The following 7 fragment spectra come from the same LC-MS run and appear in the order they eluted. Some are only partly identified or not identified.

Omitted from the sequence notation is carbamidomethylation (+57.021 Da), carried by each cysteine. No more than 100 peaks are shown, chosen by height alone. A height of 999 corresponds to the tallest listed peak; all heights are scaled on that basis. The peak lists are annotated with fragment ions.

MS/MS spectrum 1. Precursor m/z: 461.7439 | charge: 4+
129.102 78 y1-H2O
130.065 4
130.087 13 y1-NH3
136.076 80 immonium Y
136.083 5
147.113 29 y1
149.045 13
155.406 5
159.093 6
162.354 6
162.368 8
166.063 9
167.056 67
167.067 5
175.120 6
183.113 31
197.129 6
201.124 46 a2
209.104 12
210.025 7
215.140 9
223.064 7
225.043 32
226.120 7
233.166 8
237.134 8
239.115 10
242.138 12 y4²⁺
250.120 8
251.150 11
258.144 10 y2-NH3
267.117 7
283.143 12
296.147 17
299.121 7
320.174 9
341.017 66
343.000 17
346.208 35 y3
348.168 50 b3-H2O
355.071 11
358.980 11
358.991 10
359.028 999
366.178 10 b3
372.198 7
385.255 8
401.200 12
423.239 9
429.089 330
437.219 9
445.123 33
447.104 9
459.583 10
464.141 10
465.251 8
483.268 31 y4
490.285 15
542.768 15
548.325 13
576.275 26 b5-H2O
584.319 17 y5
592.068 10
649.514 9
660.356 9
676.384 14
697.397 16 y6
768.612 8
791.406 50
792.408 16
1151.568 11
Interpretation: EVHLDKNYFLTHAQK picked at isotope +1
Est. probability: 0.90

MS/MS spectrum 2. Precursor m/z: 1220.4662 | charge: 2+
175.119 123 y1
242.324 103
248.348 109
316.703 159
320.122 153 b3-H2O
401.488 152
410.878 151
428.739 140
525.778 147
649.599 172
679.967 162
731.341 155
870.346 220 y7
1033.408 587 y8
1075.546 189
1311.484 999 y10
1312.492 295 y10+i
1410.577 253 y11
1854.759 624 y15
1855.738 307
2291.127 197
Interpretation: YSSSCPDTMVYDYTMTSCDR picked at isotope +1
Est. probability: 0.90

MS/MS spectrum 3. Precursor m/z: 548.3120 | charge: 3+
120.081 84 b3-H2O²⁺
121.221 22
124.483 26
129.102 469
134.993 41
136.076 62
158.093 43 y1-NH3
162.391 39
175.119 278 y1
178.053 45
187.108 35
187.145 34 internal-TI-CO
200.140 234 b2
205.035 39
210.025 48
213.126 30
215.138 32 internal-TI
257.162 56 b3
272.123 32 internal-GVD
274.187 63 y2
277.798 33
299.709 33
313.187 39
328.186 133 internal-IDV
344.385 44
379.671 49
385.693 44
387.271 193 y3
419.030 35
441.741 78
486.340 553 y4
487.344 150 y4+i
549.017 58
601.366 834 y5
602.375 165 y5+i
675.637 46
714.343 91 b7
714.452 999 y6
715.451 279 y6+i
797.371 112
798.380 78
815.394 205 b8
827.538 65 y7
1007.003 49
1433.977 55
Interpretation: AKGVDENTIIDVLVR picked at isotope +1
Est. probability: 0.99

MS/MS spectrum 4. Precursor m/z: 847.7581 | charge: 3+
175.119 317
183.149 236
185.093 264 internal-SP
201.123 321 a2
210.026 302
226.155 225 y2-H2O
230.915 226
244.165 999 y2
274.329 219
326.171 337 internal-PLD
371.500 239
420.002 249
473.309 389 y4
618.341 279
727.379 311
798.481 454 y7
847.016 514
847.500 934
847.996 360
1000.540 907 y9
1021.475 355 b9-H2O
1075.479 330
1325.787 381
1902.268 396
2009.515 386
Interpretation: VEKFADDFSLMSGLDSPLDTKPK picked at isotope +1
Est. probability: 0.60

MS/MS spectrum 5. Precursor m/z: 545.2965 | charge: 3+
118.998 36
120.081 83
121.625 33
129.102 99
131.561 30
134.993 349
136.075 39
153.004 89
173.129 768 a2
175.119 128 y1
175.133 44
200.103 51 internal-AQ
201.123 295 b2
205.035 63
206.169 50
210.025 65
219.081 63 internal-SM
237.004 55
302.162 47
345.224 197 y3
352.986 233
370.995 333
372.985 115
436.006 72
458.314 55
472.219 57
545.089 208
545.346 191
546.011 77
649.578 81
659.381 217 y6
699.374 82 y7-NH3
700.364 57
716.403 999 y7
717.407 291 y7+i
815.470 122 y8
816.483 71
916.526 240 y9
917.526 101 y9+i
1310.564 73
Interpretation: SLAQSMVTVGNSLGIR picked at isotope +1
Est. probability: 0.99

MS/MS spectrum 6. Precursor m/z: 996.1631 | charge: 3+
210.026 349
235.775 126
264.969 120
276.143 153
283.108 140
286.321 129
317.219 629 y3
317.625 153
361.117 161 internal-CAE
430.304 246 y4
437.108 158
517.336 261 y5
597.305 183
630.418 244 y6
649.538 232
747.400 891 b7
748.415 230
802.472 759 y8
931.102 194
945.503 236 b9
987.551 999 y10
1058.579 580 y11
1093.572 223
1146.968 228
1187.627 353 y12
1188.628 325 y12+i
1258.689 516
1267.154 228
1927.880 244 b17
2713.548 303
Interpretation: TGLKAFEPTFFNVDCAEAGQGDISIGIK picked at isotope +1
Est. probability: 0.90

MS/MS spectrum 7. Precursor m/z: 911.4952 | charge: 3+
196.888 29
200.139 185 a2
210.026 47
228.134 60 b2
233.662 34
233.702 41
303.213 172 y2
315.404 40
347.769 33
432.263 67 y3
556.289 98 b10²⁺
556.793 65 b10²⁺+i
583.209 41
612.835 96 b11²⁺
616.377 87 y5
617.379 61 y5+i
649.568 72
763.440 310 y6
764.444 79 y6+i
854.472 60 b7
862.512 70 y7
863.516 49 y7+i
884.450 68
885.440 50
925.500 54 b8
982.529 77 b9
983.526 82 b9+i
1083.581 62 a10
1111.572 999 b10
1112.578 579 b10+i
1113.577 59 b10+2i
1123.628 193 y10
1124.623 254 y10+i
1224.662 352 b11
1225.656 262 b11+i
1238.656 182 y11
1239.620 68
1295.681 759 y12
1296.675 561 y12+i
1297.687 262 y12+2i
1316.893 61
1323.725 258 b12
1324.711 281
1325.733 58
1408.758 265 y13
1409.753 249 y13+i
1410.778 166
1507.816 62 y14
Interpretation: NILERLDAGEIVIGDGGFVFALEKR picked at isotope +1
Est. probability: 0.99

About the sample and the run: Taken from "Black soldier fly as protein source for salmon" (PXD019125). The sample was prepared from Salmo salar. The study tested how diets with graded levels of black soldier fly larvae meal or paste, replacing part of the protein of a fishmeal and plant protein control diet, affect gut health, immune response and the skin mucus proteome of pre-smolt Atlantic salmon. Seven diets (two controls, three larvae meal levels, two larvae paste levels) were fed to triplicate tanks for seven weeks, and skin mucus from three fish per diet was analysed by label-free proteomics. Sample details: material: skin mucus; time: 7 weeks of feeding. Digestion protease: trypsin. Mass spectrometer: Q Exactive. Fragmentation method: HCD.